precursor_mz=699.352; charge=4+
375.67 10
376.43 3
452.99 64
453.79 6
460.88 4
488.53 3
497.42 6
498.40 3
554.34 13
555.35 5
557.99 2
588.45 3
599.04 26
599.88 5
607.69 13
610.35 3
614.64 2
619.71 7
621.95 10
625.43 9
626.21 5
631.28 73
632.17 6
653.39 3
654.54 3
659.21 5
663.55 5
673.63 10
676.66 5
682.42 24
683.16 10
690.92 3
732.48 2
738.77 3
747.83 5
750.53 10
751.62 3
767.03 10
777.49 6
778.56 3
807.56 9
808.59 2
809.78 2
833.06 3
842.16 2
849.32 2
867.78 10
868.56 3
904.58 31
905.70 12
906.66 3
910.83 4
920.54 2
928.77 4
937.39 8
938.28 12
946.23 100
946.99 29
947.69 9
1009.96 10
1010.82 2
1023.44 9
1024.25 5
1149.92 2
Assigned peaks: 497.42 [y5]; 554.34 [y6 +G]; 653.39 [y7 +V]; 750.53 [y8 +P]; 807.56 [y9 +G]; 904.58 [y10 +P]; 452.99 [y10^2]; 1009.96 [y22^2]; 673.63 [y22^3]; 777.49 [b8]; 947.69 [b10 +P[Oxidation]G]; 607.69 [b19^3]; 946.23 [b20^2 +A]; 631.28 [b20^3]; 1023.44 [b22^2 +PG]; 682.42 [b22^3]; 767.03 [b25^3 or y25-H2O^3]; 867.78 [y28^3 or y19^2]; 498.40 [y5 13C]; 555.35 [y6 13C]; 751.62 [y8 13C]; 778.56 [b8 13C]; 808.59 [y9 13C]; 905.70 [y10 13C]
Best hit: GHNGLQGLP[Oxidation]GLAGHHGDQGAPGPVGPAGPR
Posterior probability: 0.65
Could also be: n/a
Measured neutral mass: 2793.379 Da

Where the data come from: This sample is of Sus scrofa domesticus origin. Conditions of this sample: material: decellularized breast fatty tissue extracellular matrix. Enzyme used for proteolysis: trypsin. Source instrument: LTQ Orbitrap Elite. Fragment m/z values are accurate only to about 0.5.